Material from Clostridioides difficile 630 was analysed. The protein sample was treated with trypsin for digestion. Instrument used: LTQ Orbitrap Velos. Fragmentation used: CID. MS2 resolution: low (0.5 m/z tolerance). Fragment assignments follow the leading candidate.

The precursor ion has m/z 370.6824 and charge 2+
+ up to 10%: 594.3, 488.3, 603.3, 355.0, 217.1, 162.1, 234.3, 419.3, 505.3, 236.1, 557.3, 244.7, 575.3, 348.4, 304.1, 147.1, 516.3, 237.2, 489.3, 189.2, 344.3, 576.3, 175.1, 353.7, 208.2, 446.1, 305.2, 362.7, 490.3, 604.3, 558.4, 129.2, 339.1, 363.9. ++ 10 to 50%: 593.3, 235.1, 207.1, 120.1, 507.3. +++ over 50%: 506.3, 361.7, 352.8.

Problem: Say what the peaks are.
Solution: y1 +K (147.1), y2 +S (234.3), y5 +SNA (506.3), y6 +S (593.3), b2 +FS (235.1), b5 +SNA (507.3), b6 +S (594.3), y5-H2O (488.3), y6-H2O (575.3), b3-H2O (304.1), a2 (207.1), precursor-H2O^2 (361.7)

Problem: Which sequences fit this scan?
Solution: FSSNASK (prob. 0.99)

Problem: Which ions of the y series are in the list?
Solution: y1, y2, y5 and y6.